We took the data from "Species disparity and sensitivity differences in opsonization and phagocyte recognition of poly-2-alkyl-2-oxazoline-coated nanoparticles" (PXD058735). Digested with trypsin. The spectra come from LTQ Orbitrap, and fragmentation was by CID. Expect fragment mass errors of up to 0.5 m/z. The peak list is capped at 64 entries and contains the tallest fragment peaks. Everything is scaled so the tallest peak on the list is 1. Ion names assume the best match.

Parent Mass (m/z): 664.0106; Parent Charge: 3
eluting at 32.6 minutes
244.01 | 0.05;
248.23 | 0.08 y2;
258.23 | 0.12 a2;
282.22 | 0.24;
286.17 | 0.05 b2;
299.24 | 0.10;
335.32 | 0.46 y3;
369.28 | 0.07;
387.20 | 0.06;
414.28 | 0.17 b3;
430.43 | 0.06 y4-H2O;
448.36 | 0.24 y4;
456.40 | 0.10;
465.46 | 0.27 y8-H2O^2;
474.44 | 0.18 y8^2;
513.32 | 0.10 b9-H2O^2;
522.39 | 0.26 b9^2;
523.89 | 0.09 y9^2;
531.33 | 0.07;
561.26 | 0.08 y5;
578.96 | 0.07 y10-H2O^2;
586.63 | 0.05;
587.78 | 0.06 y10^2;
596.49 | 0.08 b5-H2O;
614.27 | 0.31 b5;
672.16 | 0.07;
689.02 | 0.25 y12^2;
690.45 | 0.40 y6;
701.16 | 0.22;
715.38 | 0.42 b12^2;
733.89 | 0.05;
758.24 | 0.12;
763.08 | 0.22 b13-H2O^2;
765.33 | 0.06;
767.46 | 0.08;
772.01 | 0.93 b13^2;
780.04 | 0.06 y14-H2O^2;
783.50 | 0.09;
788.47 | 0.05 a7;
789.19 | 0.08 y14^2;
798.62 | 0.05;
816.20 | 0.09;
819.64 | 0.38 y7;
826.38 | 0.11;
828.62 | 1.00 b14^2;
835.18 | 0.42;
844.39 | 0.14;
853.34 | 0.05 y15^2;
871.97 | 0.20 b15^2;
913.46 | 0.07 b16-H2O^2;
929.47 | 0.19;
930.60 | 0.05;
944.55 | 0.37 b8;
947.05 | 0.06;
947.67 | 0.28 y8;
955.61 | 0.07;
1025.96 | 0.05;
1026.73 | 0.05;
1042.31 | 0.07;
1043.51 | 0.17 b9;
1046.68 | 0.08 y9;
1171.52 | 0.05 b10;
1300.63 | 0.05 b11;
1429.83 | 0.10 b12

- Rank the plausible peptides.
  WVQSLSDQVQEELLSTK
How sure: high, 99%